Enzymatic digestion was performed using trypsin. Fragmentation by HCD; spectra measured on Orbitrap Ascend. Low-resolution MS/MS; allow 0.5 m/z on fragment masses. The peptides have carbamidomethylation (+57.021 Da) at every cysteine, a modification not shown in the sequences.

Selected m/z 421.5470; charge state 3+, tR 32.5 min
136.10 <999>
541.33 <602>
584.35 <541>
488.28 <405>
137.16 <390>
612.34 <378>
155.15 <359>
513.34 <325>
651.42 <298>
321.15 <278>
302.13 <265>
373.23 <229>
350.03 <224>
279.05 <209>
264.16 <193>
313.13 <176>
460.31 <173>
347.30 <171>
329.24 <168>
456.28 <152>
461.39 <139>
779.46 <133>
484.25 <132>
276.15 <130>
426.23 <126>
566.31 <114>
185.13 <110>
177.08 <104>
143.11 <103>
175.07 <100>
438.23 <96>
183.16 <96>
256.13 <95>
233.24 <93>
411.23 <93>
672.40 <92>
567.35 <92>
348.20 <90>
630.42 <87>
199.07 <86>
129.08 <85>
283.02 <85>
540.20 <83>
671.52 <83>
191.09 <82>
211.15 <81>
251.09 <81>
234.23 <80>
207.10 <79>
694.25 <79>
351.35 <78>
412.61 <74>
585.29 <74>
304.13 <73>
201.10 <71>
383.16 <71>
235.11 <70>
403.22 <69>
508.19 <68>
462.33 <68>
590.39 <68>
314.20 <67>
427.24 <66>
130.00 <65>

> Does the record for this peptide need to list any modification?
Yes. Modification list: a heavy SILAC label on R1 and a heavy SILAC label on K11.

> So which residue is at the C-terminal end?
Lysine (K)

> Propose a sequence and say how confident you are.
1. R(+10.01)PGYGAYDAFK(+8.01) 0.99

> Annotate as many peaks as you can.
136.10 = immonium Y, 155.15 = y1, 264.16 = b2, 302.13 = y2, 304.13 = b3-NH3, 321.15 = b3, 373.23 = y3, 456.28 = a4, 484.25 = b4, 488.28 = y4, 541.33 = b5, 612.34 = b6, 651.42 = y5, 779.46 = y7

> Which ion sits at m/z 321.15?
m/z 321.15 is assigned as b3, that is, the first 3 residues (RPG), charge 1+.

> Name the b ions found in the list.
b2, b3, b4, b5 and b6.

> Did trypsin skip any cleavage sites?
No missed sites.